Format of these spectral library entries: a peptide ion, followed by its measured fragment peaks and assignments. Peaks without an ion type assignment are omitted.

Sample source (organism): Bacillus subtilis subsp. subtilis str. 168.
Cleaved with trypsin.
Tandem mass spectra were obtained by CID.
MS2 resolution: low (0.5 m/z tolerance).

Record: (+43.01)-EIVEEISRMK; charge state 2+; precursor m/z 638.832
278.12 9 y2
286.08 31 b2
357.28 6 a3
385.13 30 b3
434.25 17 y3
496.44 43 y8++
503.34 6 y4-H2O
514.28 16 b4
521.30 51 y4
522.27 10 y4 isotope
552.91 60 y9++
745.52 7 y6-H2O
746.45 8 y6-NH3
763.45 64 y6
764.51 22 y6 isotope
825.44 6 b7-H2O
874.47 21 y7-H2O
892.53 100 y7
893.52 27 y7 isotope
982.61 7 b8-NH3
991.63 40 y8
992.56 11 y8 isotope
999.55 30 b8
1000.62 7 b8 isotope
1087.67 7 y9-NH3
1104.73 6 y9
1113.64 6 b9-NH3
1130.60 20 b9
1131.53 6 b9 isotope
Probability correct: 90%

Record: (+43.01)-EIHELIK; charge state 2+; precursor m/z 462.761
147.11 8 y1
172.99 13 b1
260.20 6 y2
320.22 13 y5++
373.29 6 y3
376.85 55 y6++
395.22 4 a3
423.12 10 b3
454.12 100 parent-H2O++
502.34 20 y4
503.37 4 y4 isotope
552.29 9 b4
553.20 3 b4 isotope
639.42 53 y5
640.47 11 y5 isotope
665.40 19 b5
666.36 4 b5 isotope
752.52 30 y6
753.50 6 y6 isotope
778.52 24 b6
779.49 4 b6 isotope
Probability correct: 90%